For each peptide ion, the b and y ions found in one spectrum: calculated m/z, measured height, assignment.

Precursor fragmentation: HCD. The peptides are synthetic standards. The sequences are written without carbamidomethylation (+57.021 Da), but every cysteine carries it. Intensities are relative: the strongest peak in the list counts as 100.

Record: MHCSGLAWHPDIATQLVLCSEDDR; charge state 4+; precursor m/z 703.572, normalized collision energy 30
175.119 14 (y1+)
269.107 25 (b2+)
290.146 28 (y2+)
391.143 12 (y6++)
405.173 3 (y3+)
429.137 5 (b3+)
526.571 4 (b14+++)
534.215 10 (y4+)
621.247 45 (y5+)
646.769 5 (b11++)
703.311 14 (b12++)
703.833 39 (y12++)
738.829 37 (b13++)
757.312 4 (b7+)
781.278 86 (y6+)
789.353 27 (b14++)
853.382 82 (b15++)
894.362 100 (y7+)
909.924 44 (b16++)
943.391 4 (b8+)
959.459 4 (b17++)
993.431 25 (y8+)
1080.450 12 (b9+)

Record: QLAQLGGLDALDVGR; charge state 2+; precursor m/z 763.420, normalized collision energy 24
175.119 2 (y1+)
232.140 16 (y2+)
242.150 29 (b2+)
313.187 33 (b3+)
331.209 15 (y3+)
441.246 17 (b4+)
446.236 14 (y4+)
486.759 1 (y10++)
543.301 3 (y11++)
554.330 19 (b5+)
559.320 7 (y5+)
607.330 6 (y12++)
611.351 5 (b6+)
630.357 13 (y6+)
642.849 8 (y13++)
668.373 2 (b7+)
699.391 2 (y14++)
745.384 24 (y7+)
781.457 3 (b8+)
858.468 7 (y8+)
896.484 2 (b9+)
915.489 25 (y9+)
967.521 2 (b10+)
972.511 100 (y10+)
1080.605 2 (b11+)
1085.595 38 (y11+)
1195.632 3 (b12+)
1213.654 15 (y12+)
1284.691 24 (y13+)
1294.700 2 (b13+)
1351.722 1 (b14+)
1397.775 1 (y14+)

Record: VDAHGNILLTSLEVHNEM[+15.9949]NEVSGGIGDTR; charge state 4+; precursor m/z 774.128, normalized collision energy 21
276.167 9 (y2+)
381.691 12 (y8++)
431.225 14 (y9++)
448.215 21 (y4+)
561.299 10 (y5+)
561.301 10 (b11++)
618.321 18 (y6+)
663.995 8 (b18+++)
675.342 39 (y7+)
702.009 16 (b19+++)
745.023 75 (b20+++)
762.374 100 (y8+)
778.046 13 (b21+++)
807.057 14 (b22+++)
861.442 31 (y9+)
921.971 12 (b17++)
995.489 26 (b18++)
1052.510 13 (b19++)
1117.031 42 (b20++)
1166.566 10 (b21++)

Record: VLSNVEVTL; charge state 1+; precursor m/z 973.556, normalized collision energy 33
213.160 65 (b2+)
233.150 21 (y2+)
300.192 22 (b3+)
414.235 100 (b4+)
513.303 73 (b5+)
642.346 44 (b6+)
741.414 7 (b7+)

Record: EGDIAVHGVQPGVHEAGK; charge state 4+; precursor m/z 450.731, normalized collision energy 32
147.113 10 (y1+)
187.071 1 (b2+)
204.134 10 (y2+)
265.477 1 (y8+++)
271.140 28 (y5++)
275.171 18 (y3+)
302.098 1 (b3+)
320.674 4 (y6++)
349.185 3 (y7++)
397.711 48 (y8++)
404.214 18 (y4+)
405.879 100 (y12+++)
438.902 17 (y13+++)
461.741 3 (y9++)
462.581 41 (y14+++)
500.276 6 (y15+++)
538.618 2 (y16+++)
539.786 13 (y11++)
541.273 37 (y5+)
552.278 1 (b11++)
557.625 1 (y17+++)
585.288 1 (b6+)
608.315 32 (y12++)
630.323 1 (b13++)
640.341 11 (y6+)
657.849 2 (y13++)
693.368 7 (y14++)
697.363 18 (y7+)
698.852 1 (b14++)
794.416 62 (y8+)
922.474 2 (y9+)
1021.543 1 (y10+)
1078.564 4 (y11+)

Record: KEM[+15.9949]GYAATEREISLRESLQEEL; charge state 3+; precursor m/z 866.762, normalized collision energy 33
132.102 20 (y1+)
258.145 15 (b2+)
405.180 8 (b3+)
698.332 6 (b12++)
801.428 31 (y13++)
865.950 15 (y14++)
916.473 10 (y15++)
951.992 27 (y16++)
987.511 55 (y17++)
1041.020 14 (b18++)
1069.042 22 (y18++)
1097.553 72 (y19++)
1171.071 27 (y20++)
1203.622 100 (y10+)
1235.592 19 (y21++)

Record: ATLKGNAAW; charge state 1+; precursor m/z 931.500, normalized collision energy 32
173.092 28 (b2+)
276.134 16 (y2+)
414.271 20 (b4+)
471.293 65 (b5+)
585.336 85 (b6+)
646.331 87 (y6+)
656.373 100 (b7+)
727.410 84 (b8+)
759.415 33 (y7+)
860.462 18 (y8+)

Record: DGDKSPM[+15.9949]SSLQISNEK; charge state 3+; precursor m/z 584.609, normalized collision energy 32
147.113 12 (y1+)
173.056 16 (b2+)
239.119 1 (y4++)
276.155 12 (y2+)
288.083 10 (b3+)
295.661 2 (y5++)
300.635 33 (b6++)
359.690 4 (y6++)
374.153 49 (b7++)
390.198 23 (y3+)
416.178 8 (b4+)
416.232 4 (y7++)
417.669 8 (b8++)
461.185 3 (b9++)
477.230 93 (y4+)
503.210 31 (b5+)
517.727 2 (b10++)
581.756 1 (b11++)
590.314 100 (y5+)
600.262 8 (b6+)
625.308 7 (y11++)
638.298 2 (b12++)
668.824 1 (y12++)
718.373 87 (y6+)
732.872 2 (y13++)
747.298 26 (b7+)
790.385 3 (y14++)
803.357 1 (b15++)
831.457 47 (y7+)
834.330 9 (b8+)
918.489 11 (y8+)
921.362 20 (b9+)
1005.521 20 (y9+)
1034.446 7 (b10+)
1152.557 1 (y10+)
1162.505 4 (b11+)
1249.609 1 (y11+)

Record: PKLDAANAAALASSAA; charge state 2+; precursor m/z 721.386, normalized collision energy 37
161.092 33 (y2+)
226.155 24 (b2+)
248.124 10 (y3+)
335.156 6 (y4+)
339.239 7 (b3+)
391.214 26 (b8++)
406.193 2 (y5+)
426.732 37 (b9++)
454.266 9 (b4+)
462.251 28 (b10++)
518.793 6 (b11++)
525.303 16 (b5+)
554.311 2 (b12++)
596.340 25 (b6+)
710.383 14 (b7+)
781.420 24 (b8+)
852.457 36 (b9+)
923.495 100 (b10+)
1036.579 22 (b11+)
1107.616 8 (b12+)
1194.648 2 (b13+)

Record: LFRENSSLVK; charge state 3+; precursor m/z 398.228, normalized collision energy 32
147.113 100 (y1+)
180.136 1 (y3++)
223.652 1 (y4++)
246.181 47 (y2+)
261.160 3 (b2+)
359.265 11 (y3+)
374.193 1 (b6++)
417.261 4 (b3+)
417.709 1 (b7++)
446.297 14 (y4+)
466.762 20 (y8++)
523.785 1 (b9++)
533.329 8 (y5+)
540.296 89 (y9++)
546.303 6 (b4+)
647.372 2 (y6+)
660.346 11 (b5+)
747.378 3 (b6+)
776.415 4 (y7+)
834.410 61 (b7+)
947.495 3 (b8+)

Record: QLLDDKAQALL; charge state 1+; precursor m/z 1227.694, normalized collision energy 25
242.150 7 (b2+)
245.186 4 (y2+)
983.516 91 (b9+)
1096.600 100 (b10+)

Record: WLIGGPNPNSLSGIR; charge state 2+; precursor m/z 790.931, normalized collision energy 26
175.119 8 (y1+)
288.203 1 (y2+)
300.171 96 (b2+)
345.224 5 (y3+)
413.255 12 (b3+)
432.257 11 (y4+)
470.276 6 (b4+)
479.259 1 (y9++)
527.298 8 (b5+)
527.786 15 (y10++)
545.341 4 (y5+)
556.296 17 (y11++)
584.807 18 (y12++)
624.350 1 (b6+)
632.373 7 (y6+)
641.349 98 (y13++)
697.891 12 (y14++)
738.393 7 (b7+)
746.416 3 (y7+)
843.468 54 (y8+)
949.489 1 (b9+)
957.511 5 (y9+)
1036.521 1 (b10+)
1054.564 46 (y10+)
1111.585 33 (y11+)
1149.605 2 (b11+)
1168.607 100 (y12+)
1236.637 1 (b12+)
1281.691 46 (y13+)
1394.775 3 (y14+)
1406.743 1 (b14+)

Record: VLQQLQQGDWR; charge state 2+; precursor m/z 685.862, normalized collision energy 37
175.119 11 (y1+)
213.160 12 (b2+)
341.218 9 (b3+)
361.198 100 (y2+)
395.186 1 (y6++)
451.728 1 (y7++)
469.277 3 (b4+)
476.225 2 (y3+)
533.247 12 (y4+)
582.361 1 (b5+)
661.305 15 (y5+)
710.420 1 (b6+)
789.364 19 (y6+)
902.448 22 (y7+)
1030.506 17 (y8+)
1158.565 9 (y9+)
1271.649 1 (y10+)

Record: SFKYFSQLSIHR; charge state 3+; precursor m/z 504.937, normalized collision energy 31
156.593 3 (y2++)
175.119 19 (y1+)
213.135 4 (y3++)
235.108 9 (b2+)
256.651 11 (y4++)
312.178 21 (y2+)
313.193 7 (y5++)
337.171 1 (b5++)
363.203 3 (b3+)
380.687 4 (b6++)
420.738 3 (y7++)
425.262 24 (y3+)
444.716 2 (b7++)
494.272 7 (y8++)
501.258 1 (b8++)
512.294 100 (y4+)
526.266 11 (b4+)
544.774 1 (b9++)
575.804 8 (y9++)
625.378 46 (y5+)
639.851 21 (y10++)
673.334 10 (b5+)
713.385 2 (y11++)
753.437 7 (y6+)
760.366 8 (b6+)
840.469 12 (y7+)
888.425 14 (b7+)
987.537 6 (y8+)
1001.509 1 (b8+)
1088.541 1 (b9+)
1150.600 4 (y9+)